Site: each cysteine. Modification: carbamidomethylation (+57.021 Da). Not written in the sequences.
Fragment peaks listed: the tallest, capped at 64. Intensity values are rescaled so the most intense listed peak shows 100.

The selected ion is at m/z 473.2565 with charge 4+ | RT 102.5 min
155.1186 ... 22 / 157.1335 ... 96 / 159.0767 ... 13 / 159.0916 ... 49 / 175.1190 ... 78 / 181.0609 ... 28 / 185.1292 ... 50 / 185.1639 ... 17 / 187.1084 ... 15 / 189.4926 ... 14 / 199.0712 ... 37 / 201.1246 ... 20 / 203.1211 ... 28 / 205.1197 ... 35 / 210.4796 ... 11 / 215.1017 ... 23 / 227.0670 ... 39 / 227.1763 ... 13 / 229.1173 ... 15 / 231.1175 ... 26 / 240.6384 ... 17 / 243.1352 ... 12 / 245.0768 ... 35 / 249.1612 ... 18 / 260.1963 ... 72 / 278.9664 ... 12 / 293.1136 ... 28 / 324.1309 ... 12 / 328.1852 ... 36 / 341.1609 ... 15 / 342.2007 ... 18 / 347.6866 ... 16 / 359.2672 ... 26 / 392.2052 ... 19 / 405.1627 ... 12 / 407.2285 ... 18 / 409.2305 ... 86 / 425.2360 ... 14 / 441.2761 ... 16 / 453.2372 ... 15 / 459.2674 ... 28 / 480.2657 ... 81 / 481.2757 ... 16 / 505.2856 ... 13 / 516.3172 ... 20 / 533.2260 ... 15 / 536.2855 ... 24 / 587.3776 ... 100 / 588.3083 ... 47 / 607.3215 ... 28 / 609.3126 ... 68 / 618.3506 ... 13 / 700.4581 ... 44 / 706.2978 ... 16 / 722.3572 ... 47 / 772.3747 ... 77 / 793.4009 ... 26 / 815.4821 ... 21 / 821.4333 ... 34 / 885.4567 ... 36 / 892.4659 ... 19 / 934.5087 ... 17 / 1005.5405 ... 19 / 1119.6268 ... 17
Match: LAVLDHAWVLYEAPHR, probability 0.99
Mods: none; Molecular formula: C89H132N24O22; Precursor error: +1.1 ppm; Share of listed intensity explained: 39%; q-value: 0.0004; From protein: Ribosomal RNA small subunit methyltransferase I (yraL, Q1LHS3); Location: 167-182; Order not shown by the fragments: L1-A2, V3-V9, P14-H15
Assignments: 157.1335 [a(2)]; 409.2305 [y(3)]; 480.2657 [y(4)]; 175.1190 [y(1)]; 772.3747 [y(6)]; 609.3126 [y(5)]; 185.1292 [b(2)]; 159.0916 [imm. W]; 885.4567 [y(7)]; 328.1852 [int VLD]; 205.1197 [y(3) 2+]; 392.2052 [y(3)-NH3]; 1005.5405 [b(9)]; 240.6384 [y(4) 2+]; 324.1309 [int DHA]
Probably co-isolated: LCMQWLEANVR/3 at m/z 473.90, with 405.1627 [b(3)]; 459.2674 [y(4)]; 533.2260 [b(4)]; 588.3083 [y(5)]

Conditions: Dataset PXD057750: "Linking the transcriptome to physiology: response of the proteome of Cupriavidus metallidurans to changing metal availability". This sample is of Cupriavidus metallidurans CH34 origin. Protein digestion was performed with trypsin. Note that the data were acquired on Orbitrap Exploris 480 with HCD fragmentation.